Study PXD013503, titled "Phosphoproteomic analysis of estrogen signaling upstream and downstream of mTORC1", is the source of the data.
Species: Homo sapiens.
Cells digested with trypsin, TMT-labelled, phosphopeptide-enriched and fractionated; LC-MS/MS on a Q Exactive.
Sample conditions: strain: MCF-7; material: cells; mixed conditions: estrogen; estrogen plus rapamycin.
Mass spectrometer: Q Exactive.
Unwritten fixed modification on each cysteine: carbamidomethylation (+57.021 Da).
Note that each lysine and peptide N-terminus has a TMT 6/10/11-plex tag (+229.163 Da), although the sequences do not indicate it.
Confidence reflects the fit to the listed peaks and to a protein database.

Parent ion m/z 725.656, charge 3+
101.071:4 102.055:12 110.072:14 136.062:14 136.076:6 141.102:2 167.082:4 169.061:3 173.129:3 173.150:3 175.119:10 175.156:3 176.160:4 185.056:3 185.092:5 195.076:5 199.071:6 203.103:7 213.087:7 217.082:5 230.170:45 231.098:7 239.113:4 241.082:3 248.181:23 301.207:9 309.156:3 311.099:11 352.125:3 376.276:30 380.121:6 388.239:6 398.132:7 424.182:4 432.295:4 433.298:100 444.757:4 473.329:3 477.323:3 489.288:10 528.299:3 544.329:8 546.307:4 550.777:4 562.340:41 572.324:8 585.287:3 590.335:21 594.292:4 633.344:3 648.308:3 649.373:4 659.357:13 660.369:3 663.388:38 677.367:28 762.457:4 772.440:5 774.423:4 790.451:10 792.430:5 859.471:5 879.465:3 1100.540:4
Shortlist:
#1 ASTTSLS[Phospho]GS[Phospho]DSETEGK (0.85)
#2 ASTTSLS[Phospho]GSDS[Phospho]ETEGK (0.10)
#3 ASTTSLSGS[Phospho]DS[Phospho]ETEGK (0.05)
Elemental formula: C76[13C]8H143N19[15N]2O41P2; Theoretical neutral mass: 2173.9435 Da; Protein: Cap-specific mRNA (nucleoside-2'-O-)-methyltransferase 1 (CMTR1, Q8N1G2); Location: 45-60; Neutral mass: 2173.946 Da
Fragment annotation under the best match: y1 = 376.276; y2 = 433.298; y3 = 562.340; y4 = 663.388; y5 = 792.430; y6 = 879.465; b1 = 301.207; b2 = 388.239; b3 = 489.288; b4 = 590.335; b5 = 677.367; b6 = 790.451; y3-H2O = 544.329; y5-H2O = 774.423; b4-H2O = 572.324; b5-H2O = 659.357; b6-H2O = 772.440; b7-H3PO4 = 859.471; a5 = 649.373; a6 = 762.457; internal-TT-H2O = 185.092; internal-SE-H2O = 199.071; internal-TT = 203.103; internal-ET-H2O = 213.087; internal-SE = 217.082; internal-ET = 231.098; imm. E = 102.055; intact tag = 230.170; b5-H2O iso1 = 660.369